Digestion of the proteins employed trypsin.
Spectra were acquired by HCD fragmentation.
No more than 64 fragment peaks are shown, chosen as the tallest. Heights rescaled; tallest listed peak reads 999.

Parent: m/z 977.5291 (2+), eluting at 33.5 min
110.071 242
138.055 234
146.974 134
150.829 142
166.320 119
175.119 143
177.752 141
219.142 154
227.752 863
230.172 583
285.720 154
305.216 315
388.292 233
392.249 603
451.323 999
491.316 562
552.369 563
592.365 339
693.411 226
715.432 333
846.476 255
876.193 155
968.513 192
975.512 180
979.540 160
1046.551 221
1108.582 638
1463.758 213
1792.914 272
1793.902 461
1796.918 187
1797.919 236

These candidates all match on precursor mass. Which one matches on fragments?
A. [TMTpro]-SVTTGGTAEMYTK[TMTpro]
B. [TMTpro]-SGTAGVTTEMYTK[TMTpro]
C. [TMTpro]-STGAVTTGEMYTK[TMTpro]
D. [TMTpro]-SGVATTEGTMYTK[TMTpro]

Selected: A, [TMTpro]-SVTTGGTAEMYTK[TMTpro]. b and y ion matches: 12 for A, 8 for B, 8 for C and 6 for D.

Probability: 99%
Fragment assignments:
451.323 y1+
1108.582 b9+
392.249 b1+
552.369 y2+
491.316 b2+
592.365 b3+
715.432 y3+
305.216 intact tag
846.476 y4+
693.411 b4+
1046.551 y6+
968.513 precursor-H2O++
975.512 y5+
979.540 b8+